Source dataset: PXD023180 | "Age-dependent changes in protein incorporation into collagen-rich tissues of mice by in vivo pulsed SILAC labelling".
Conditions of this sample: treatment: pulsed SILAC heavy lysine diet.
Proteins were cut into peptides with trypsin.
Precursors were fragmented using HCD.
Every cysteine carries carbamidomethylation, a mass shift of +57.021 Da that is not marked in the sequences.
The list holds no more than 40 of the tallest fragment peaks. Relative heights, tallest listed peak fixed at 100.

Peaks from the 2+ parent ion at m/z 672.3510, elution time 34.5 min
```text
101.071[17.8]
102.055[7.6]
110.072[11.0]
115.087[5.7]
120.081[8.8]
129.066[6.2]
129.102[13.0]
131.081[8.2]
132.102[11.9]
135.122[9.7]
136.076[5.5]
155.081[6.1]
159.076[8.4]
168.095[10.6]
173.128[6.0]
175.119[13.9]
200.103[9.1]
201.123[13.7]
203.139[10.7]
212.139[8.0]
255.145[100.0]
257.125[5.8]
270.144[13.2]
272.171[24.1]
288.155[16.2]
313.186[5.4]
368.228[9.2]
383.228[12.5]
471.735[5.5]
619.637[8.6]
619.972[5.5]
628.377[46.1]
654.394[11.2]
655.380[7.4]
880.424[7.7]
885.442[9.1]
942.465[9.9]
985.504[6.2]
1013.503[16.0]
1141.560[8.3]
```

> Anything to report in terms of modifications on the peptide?
No, none to report.

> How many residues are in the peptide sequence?
13 residues in total.

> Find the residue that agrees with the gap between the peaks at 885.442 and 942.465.
Subtraction gives 57.023, which matches the residue mass of glycine (G) (57.021).

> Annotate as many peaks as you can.
* 101.07 = Imm-Q
* 102.06 = Imm-E
* 131.08 = a2
* 132.10 = y1
* 159.08 = b2
* 203.14 = y2
* 313.19 = y3-H2O
* 471.74 = b9++
* 885.44 = b8
* 942.47 = b9
* 985.50 = a10
* 1013.50 = b10
* 1141.56 = b11

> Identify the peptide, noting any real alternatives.
ASEELRQAGAQAL
Estimated confidence: almost certain, 99%

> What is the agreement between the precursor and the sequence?
From the calculated m/z, 672.3493, an error of +2.5 ppm follows.

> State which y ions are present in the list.
y1 and y2.

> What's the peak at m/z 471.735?
That's b9++ at m/z 471.735, in other words the first 9 residues (ASEELRQAG), charge 2+.